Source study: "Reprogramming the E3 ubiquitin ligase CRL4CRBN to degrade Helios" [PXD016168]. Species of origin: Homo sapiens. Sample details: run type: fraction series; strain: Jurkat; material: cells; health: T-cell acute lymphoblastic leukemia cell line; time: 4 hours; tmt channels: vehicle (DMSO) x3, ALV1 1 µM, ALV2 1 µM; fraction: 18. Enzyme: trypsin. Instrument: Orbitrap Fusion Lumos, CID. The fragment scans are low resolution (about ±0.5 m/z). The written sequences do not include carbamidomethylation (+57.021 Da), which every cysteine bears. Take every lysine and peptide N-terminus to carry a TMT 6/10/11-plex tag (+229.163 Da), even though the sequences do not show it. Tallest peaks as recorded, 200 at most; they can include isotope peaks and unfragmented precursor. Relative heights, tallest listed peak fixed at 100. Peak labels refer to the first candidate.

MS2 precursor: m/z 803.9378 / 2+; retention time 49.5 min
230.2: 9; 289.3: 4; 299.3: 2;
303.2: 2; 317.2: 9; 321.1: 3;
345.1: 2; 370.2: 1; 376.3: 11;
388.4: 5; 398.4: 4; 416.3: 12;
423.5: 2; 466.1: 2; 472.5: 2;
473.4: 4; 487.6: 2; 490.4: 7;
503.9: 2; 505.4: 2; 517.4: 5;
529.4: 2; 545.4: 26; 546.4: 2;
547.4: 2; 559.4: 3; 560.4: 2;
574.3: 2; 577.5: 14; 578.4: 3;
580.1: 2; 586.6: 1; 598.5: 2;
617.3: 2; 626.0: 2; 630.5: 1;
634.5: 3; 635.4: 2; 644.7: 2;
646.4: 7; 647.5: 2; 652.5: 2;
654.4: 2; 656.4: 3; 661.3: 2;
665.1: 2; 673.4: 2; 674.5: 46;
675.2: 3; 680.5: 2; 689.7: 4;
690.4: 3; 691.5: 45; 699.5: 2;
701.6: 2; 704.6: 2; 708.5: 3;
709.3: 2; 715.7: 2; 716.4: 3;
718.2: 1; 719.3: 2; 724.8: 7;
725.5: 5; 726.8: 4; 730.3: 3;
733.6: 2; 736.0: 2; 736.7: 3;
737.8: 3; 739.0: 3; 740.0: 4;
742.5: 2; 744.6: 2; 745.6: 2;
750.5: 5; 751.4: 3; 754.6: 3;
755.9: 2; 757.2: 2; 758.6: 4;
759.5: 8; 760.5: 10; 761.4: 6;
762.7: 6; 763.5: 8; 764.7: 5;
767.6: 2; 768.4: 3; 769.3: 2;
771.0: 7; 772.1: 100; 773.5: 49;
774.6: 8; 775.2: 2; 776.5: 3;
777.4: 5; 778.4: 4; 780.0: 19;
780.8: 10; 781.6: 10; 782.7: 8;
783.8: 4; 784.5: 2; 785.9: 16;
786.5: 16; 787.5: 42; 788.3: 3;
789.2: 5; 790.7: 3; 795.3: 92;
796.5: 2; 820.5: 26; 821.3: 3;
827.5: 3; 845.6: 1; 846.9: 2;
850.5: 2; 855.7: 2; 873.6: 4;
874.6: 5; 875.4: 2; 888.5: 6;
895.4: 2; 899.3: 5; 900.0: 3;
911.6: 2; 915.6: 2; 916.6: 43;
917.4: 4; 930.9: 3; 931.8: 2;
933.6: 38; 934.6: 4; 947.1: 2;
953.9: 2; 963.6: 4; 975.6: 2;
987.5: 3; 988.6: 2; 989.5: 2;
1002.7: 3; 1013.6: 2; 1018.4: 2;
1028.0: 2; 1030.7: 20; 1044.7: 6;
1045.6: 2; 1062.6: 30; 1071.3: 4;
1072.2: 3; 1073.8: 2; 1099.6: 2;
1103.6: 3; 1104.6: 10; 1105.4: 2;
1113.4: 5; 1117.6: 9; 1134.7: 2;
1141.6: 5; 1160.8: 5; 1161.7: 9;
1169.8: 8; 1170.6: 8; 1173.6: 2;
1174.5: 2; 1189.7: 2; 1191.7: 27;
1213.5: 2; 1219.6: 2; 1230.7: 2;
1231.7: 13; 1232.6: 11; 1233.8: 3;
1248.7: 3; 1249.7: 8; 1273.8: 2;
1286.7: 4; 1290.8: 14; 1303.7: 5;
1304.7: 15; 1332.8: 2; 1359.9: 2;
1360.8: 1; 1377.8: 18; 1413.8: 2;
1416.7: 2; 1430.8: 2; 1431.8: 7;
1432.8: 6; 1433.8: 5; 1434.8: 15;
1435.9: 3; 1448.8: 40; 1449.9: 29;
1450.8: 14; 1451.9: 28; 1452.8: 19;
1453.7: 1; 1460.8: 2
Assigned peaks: 376.3 y1 +K; 490.4 y2 +N; 577.5 y3 +S; 691.5 y4 +N; 820.5 y5 +E; 933.6 y6 +L; 1062.6 y7 +E; 1191.7 y8 +E; 1290.8 y9 +V; 317.2 b1 +S; 416.3 b2 +V; 545.4 b3 +E; 674.5 b4 +E; 787.5 b5 +L; 916.6 b6 +E; 1030.7 b7 +N; 1117.6 b8 +S; 1231.7 b9 +N; 473.4 y2-17; 559.4 y3-18; 1044.7 y7-18; 398.4 b2-18; 656.4 b4-18; 1013.6 b7-17; 1099.6 b8-18; 289.3 a1; 388.4 a2; 517.4 a3; 795.3 precursor-18^2; 546.4 b3 13C; 578.4 y3 13C; 821.3 y5 13C; 934.6 y6 13C; 1232.6 b9 13C
Possible identities:
* SVEELENSNK - 0.99
Precursor mass error: -0.3 ppm
Explained intensity: 40%
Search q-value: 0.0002
Protein match: CASP8-associated protein 2 (CASP8AP2, Q9UKL3)
Protein positions: 1594-1603
Taxon: Homo sapiens
Neutral mass: 1605.861 Da